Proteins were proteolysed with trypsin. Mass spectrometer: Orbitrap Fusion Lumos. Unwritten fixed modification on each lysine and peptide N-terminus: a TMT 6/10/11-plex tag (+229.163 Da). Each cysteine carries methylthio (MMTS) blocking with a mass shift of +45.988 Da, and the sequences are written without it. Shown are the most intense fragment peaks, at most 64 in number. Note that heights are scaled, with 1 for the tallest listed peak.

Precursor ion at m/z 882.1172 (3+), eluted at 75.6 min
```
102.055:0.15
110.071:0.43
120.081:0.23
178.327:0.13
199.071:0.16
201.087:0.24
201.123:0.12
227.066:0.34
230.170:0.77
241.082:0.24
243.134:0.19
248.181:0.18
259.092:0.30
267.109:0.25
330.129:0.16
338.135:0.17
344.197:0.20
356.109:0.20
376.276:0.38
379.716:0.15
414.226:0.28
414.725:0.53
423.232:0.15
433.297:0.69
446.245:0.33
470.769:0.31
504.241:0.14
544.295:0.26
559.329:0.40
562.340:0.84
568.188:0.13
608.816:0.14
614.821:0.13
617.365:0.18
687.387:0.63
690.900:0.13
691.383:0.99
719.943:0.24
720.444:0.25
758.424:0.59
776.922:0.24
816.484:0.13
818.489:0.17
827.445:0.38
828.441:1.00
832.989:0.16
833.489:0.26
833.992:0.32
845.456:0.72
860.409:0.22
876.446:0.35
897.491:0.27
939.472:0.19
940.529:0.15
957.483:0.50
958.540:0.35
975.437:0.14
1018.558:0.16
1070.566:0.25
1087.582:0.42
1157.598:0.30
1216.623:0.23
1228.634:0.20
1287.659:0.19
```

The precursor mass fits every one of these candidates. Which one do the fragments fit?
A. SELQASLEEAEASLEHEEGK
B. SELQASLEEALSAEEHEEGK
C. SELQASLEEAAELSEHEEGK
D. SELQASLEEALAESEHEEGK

Select A (SELQASLEEAEASLEHEEGK).

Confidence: 0.99
Interpreted peaks: 376.276 -> y1, 433.297 -> y2, 562.340 -> y3, 691.383 -> y4, 828.441 -> y5, 414.725 -> y5^2, 957.483 -> y6, 1070.566 -> y7, 1157.598 -> y8, 1228.634 -> y9, 614.821 -> y9^2, 446.245 -> b2, 559.329 -> b3, 687.387 -> b4, 758.424 -> b5, 845.456 -> b6, 958.540 -> b7, 1087.582 -> b8, 1216.623 -> b9, 1287.659 -> b10, 939.472 -> y6-H2O, 827.445 -> b6-H2O, 940.529 -> b7-H2O, 876.446 -> p-NH3^3, 201.087 -> int(EA), 201.123 -> int(SL), 241.082 -> int(EE-H2O), 243.134 -> int(EL), 259.092 -> int(EE), 267.109 -> int(EH), 330.129 -> int(EEA), 102.055 -> immonium E, 110.071 -> immonium H, 230.170 -> intact tag